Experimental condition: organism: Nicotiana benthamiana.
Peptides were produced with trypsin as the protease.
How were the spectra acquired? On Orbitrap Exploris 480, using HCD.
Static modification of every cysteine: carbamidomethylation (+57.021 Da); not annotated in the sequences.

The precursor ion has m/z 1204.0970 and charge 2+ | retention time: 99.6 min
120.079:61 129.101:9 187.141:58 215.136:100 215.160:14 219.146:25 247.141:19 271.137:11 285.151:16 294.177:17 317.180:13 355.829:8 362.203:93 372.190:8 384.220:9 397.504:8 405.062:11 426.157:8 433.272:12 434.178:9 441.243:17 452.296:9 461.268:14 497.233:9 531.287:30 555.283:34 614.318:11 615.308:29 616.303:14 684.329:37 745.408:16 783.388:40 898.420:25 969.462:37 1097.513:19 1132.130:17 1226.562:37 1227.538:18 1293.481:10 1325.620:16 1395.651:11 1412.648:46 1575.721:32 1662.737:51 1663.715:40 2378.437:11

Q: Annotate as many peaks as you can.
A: 120.079: Imm-F | 129.101: y1-H2O | 187.141: a2 | 215.136: b2 | 219.146: FV-CO internal | 247.141: FV internal | 271.137: VGN internal | 285.151: GNL internal | 294.177: y2 | 362.203: b3 | 384.220: VGNL internal | 433.272: a4 | 441.243: y3 | 461.268: b4 | 555.283: y4 | 614.318: b6-H2O | 615.308: b6-NH3 | 684.329: y5 | 745.408: b7 | 783.388: y6 | 898.420: y7 | 969.462: y8 | 1097.513: y9 | 1226.562: y10 | 1325.620: y11 | 1412.648: y12 | 1575.721: y13 | 1662.737: y14

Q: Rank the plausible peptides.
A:
- TLFVGNLSYSVEQADVENFFK | 99%

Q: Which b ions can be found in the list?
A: b2, b3, b4 and b7.

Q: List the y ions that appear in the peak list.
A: y2, y3, y4, y5, y6, y7, y8, y9, y10, y11, y12, y13 and y14.

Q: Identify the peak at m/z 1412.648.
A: At m/z 1412.648: y12, corresponding to the last 12 residues (SVEQADVENFFK), charge 1+.